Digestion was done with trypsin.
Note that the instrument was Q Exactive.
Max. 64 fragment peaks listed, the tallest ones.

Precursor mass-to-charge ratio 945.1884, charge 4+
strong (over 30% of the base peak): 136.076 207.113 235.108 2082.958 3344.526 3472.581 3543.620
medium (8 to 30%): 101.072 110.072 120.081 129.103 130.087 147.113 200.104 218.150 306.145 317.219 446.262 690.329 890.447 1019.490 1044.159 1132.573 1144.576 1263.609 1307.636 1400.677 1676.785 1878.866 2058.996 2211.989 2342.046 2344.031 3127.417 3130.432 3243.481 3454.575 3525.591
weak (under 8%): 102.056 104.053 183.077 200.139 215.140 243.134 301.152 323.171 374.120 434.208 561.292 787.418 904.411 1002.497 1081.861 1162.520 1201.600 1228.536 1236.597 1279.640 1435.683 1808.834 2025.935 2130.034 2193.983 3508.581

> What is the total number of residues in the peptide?
32 residues long.

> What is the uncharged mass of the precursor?
The m/z less the proton mass (1.00728), all multiplied by 4, is 3776.724 Da.

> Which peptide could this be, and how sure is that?
AYAQTNPLREYQMEGFAMFEHMIESIEDEVAK, probability 99%

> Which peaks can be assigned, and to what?
| m/z | ion |
|---|---|
| 101.072 | Imm-Q |
| 102.056 | Imm-E |
| 104.053 | Imm-M |
| 110.072 | Imm-H |
| 120.081 | Imm-F |
| 129.103 | y1-H2O |
| 130.087 | y1-NH3 |
| 136.076 | Imm-Y |
| 147.113 | y1 |
| 200.104 | int AQ |
| 200.139 | y2-H2O |
| 207.113 | a2 |
| 215.140 | int IE-CO |
| 218.150 | y2 |
| 235.108 | b2 |
| 243.134 | int IE |
| 301.152 | int AQT |
| 306.145 | b3 |
| 317.219 | y3 |
| 374.120 | int EDE |
| 434.208 | b4 |
| 446.262 | y4 |
| 561.292 | y5 |
| 690.329 | y6 |
| 890.447 | y8 |
| 904.411 | y15^2+ |
| 1019.490 | y9 |
| 1132.573 | y10 |
| 1144.576 | b10 |
| 1263.609 | y11 |
| 1279.640 | a11 |
| 1307.636 | b11 |
| 1400.677 | y12 |
| 1676.785 | y14 |
| 1878.866 | y16 |
| 2025.935 | y17 |
| 2082.958 | y18 |
| 2193.983 | y19-H2O |
| 2211.989 | y19 |
| 3243.481 | y27 |
| 3344.526 | y28 |
| 3454.575 | y29-H2O |
| 3472.581 | y29 |
| 3525.591 | y30-H2O |
| 3543.620 | y30 |

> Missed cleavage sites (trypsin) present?
Uncut after R9; total 1.